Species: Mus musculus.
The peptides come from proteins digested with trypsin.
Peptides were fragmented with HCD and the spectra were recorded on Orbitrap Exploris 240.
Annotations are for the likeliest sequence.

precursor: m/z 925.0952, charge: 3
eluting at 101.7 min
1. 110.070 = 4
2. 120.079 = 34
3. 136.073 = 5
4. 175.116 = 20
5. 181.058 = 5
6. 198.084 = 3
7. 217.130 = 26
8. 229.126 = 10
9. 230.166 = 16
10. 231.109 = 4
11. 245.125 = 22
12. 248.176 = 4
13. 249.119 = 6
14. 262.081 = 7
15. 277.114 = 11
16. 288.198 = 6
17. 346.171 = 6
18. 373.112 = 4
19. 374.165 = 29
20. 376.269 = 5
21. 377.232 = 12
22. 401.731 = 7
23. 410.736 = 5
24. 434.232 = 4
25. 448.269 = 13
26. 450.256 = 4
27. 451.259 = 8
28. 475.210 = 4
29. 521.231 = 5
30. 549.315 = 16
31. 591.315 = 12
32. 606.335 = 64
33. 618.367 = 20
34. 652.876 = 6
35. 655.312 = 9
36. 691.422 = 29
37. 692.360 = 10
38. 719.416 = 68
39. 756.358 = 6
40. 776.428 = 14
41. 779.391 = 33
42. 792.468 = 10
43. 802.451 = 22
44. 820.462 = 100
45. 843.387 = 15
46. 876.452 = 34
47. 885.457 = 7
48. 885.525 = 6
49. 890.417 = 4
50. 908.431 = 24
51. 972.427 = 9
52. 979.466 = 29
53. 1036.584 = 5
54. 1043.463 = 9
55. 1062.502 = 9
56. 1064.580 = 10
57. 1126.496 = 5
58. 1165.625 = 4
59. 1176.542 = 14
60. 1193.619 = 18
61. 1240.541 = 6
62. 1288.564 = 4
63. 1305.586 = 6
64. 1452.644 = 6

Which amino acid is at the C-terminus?
R = arginine.

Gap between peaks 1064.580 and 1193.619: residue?
The distance between the peaks is 129.039, which fits the residue mass of glutamate (E), 129.043.

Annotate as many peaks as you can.
175.116: y1 +R; 288.198: y2 +L; 451.259: y3 +Y; 655.312: y5 +GM[Oxidation]; 756.358: y6 +T; 843.387: y7 +S; 972.427: y8 +E; 1043.463: y9 +A; 377.232: b1 +[TMT6plex]-F; 448.269: b2 +A; 549.315: b3 +T; 606.335: b4 +G; 719.416: b5 +I; 820.462: b6 +T; 1064.580: b8 +PF; 1193.619: b9 +E; 434.232: y3-17; 591.315: y5-64; 692.360: y6-64; 779.391: y7-64; 908.431: y8-64; 979.466: y9-64; 1126.496: y10-64; 1240.541: y11-64; 802.451: b6-18; 691.422: a5; 792.468: a6; 1036.584: a8; 1165.625: a9; 217.130: PF-28 internal; 245.125: PF internal; 249.119: FE-28 internal; 262.081: NM[Oxidation] internal; 277.114: FE internal; 346.171: TPF internal; 374.165: PFE internal; 475.210: TPFE internal; 521.231: PFEF internal; 120.079: immonium F; 136.073: immonium Y; 230.166: cleaved tag

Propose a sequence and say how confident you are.
[TMT6plex]-FATGITPFEFENM[Oxidation]AESTGM[Oxidation]YLR
Probability: 0.99
Other possibilities: n/a

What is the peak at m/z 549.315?
m/z: 549.315 | Ion: b3 | Description: the first 3 residues (FAT), charge 1+

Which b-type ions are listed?
b1, b2, b3, b4, b5, b6, b8 and b9.

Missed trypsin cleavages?
Missed sites: 0.

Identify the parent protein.
Zinc finger CCHC domain-containing protein 8 (Zcchc8, Q9CYA6), residues 668 to 689.